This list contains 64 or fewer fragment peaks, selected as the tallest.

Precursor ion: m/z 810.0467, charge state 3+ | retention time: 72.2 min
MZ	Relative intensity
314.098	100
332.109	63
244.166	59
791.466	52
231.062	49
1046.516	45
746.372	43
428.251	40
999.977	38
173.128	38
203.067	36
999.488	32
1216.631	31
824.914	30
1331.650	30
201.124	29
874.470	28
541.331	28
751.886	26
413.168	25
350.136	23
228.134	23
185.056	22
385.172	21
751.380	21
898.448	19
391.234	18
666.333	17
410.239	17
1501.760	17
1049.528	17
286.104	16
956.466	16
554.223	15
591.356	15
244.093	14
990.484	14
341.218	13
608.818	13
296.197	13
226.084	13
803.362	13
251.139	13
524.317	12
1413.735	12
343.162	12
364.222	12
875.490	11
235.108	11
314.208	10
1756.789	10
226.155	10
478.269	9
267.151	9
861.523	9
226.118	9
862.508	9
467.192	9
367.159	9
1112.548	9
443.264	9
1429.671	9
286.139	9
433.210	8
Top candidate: DDTVSDFFGIDGIGDKPEEFPK
Match confidence: 99%
Modified residues: none; Theoretical neutral mass: 2427.1118 Da; Backbone bonds with an ion: 13 of 21; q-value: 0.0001; Precursor neutral mass: 2427.118 Da; Order taken from the database: S5-D6, G9-I10, G12-I13, G14-D15, P17-E19, P21-K22
Peak identities:
314.10: b3-H2O+
332.11: b3+
244.17: y2+
231.06: b2+
1046.52: y9+
746.37: y6+
173.13: internal-TV-CO
203.07: a2+
999.49: y18++
1216.63: y11+
824.91: y15++
1331.65: y12+
201.12: internal-TV
874.47: y7+
751.89: y14++ iso1
413.17: b4-H2O+
350.14: internal-SDF
228.13: internal-GIG
751.38: y14++
898.45: y16++
391.23: y3+
666.33: y12++
1501.76: y14+
990.48: y18-H2O++
608.82: y11++
343.16: internal-GIDG
226.16: y2-H2O+
467.19: internal-DFFG
286.14: internal-GID
433.21: internal-FGID

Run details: The proteins had been digested by trypsin. The experiment used HCD for fragmentation.